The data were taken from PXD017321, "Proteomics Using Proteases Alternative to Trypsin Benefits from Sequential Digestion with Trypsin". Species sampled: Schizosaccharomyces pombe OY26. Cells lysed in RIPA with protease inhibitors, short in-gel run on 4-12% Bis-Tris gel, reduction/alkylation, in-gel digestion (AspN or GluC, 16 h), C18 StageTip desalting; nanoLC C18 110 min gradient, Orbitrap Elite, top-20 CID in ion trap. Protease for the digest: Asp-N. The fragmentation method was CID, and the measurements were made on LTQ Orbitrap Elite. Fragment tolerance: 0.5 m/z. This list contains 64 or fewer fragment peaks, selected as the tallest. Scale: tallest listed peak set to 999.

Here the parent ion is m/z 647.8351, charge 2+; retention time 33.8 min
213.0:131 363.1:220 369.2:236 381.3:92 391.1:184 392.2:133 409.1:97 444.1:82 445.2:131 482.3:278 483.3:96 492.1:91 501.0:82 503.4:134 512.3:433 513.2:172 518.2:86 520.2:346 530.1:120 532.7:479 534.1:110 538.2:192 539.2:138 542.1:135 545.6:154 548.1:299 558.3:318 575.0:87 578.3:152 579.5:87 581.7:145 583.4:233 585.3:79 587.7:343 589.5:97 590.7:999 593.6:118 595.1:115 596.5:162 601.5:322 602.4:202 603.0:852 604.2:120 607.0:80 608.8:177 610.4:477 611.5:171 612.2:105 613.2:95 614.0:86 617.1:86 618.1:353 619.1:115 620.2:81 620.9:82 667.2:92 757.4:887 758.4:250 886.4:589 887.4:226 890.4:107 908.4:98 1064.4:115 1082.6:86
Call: EAAHEFKLRHG, probability 0.99
Elemental formula: C57H87N19O16 | Mass error: -1.7 ppm | Explained intensity: 39% | Backbone bonds with an ion: 8 of 10 | Protein match: Fatty acid synthase subunit alpha (fas2, Q10289) | Position in protein: 1096-1106 | Neutral mass: 1293.656 Da | Stretches of unproven order: H10-G11
Identified fragments: 213.0 -> y2, 369.2 -> y3, 391.1 -> b4-H2O, 409.1 -> b4, 482.3 -> y4, 483.3 -> y4 iso1, 512.3 -> y8^2, 520.2 -> b5-H2O, 538.2 -> b5, 583.4 -> y10^2, 610.4 -> y5, 611.5 -> y5 iso1, 667.2 -> b6-H2O, 757.4 -> y6, 758.4 -> y6 iso1, 886.4 -> y7, 887.4 -> y7 iso1, 908.4 -> b8-H2O, 1064.4 -> b9-H2O, 1082.6 -> b9